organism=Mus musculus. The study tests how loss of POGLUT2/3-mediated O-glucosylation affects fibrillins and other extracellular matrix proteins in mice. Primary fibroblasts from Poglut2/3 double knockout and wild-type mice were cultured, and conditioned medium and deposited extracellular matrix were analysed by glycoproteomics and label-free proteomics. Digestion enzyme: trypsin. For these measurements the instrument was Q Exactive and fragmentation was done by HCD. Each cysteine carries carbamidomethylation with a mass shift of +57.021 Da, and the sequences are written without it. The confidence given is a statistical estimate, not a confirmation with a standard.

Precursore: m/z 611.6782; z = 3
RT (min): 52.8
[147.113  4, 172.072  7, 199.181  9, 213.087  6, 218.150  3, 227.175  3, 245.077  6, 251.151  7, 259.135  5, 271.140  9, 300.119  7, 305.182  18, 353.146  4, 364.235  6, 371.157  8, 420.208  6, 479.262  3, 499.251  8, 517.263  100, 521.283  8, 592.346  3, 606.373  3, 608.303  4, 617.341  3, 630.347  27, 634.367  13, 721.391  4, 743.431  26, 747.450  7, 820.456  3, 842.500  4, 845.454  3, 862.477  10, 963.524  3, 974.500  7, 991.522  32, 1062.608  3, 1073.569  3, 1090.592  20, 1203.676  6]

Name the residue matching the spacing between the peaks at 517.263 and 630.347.
Difference 113.084, in line with leucine or isoleucine (L/I) (residue mass 113.084).

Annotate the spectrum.
147.113 [y1], 172.072 [b2], 199.181 [internal LI-CO], 213.087 [internal PD], 218.150 [y2], 227.175 [internal LI], 245.077 [internal DE], 251.151 [internal IH], 259.135 [y5²⁺], 271.140 [b3], 300.119 [internal PDS], 305.182 [y3], 364.235 [internal IHL], 371.157 [internal PDSA], 420.208 [y4], 479.262 [internal HLID], 499.251 [y5-H2O], 517.263 [y5], 521.283 [b5], 606.373 [a6], 617.341 [b6-NH3], 630.347 [y6], 634.367 [b6], 743.431 [y7], 747.450 [b7], 842.500 [y8], 845.454 [b8-NH3], 862.477 [b8], 963.524 [a9], 974.500 [b9-NH3], 991.522 [b9], 1073.569 [b10-NH3], 1090.592 [b10], 1203.676 [b11]

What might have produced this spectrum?
NGVIHLIDEVLIPDSAK
Match confidence: 99%